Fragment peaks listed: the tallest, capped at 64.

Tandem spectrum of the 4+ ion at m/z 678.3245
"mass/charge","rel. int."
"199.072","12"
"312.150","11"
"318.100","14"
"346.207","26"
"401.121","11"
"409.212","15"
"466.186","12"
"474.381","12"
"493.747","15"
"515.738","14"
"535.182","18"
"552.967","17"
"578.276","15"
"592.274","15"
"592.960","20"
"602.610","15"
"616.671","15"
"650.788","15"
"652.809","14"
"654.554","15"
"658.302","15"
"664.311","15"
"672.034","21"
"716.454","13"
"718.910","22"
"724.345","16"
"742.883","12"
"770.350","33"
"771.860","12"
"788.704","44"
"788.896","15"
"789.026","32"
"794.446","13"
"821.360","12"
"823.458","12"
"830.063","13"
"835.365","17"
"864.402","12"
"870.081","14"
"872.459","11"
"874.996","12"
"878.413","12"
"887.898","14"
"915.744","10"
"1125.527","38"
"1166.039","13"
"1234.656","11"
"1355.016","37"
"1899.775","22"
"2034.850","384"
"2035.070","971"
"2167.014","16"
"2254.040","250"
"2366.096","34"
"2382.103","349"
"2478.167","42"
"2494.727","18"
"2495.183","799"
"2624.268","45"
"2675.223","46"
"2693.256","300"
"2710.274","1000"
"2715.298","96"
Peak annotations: 1125.527 = y10; 770.350 = y14^2+; 602.610 = y16^3+; 2167.014 = y19; 2254.040 = y20; 2382.103 = y21; 2495.183 = y22; 2478.167 = y22-17; 199.072 = b2-17; 312.150 = b3-17; 2710.274 = prec
Best candidate: SQLQSFTIHEDAVEGDHSGHSSK(hib)K (0.20); or SQLQSFTIHEDAVEGDHSGHSSKK(hib) (0.15); or other (0.65)
The peaks do not settle the modification site.

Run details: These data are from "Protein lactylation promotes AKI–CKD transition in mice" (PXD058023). The analysed material came from Mus musculus. Sample conditions: material: kidney. The peptides come from proteins digested with trypsin. MS/MS acquired on timsTOF Pro. Fragment peaks have been charge-reduced to 1+ wherever their charge could be determined.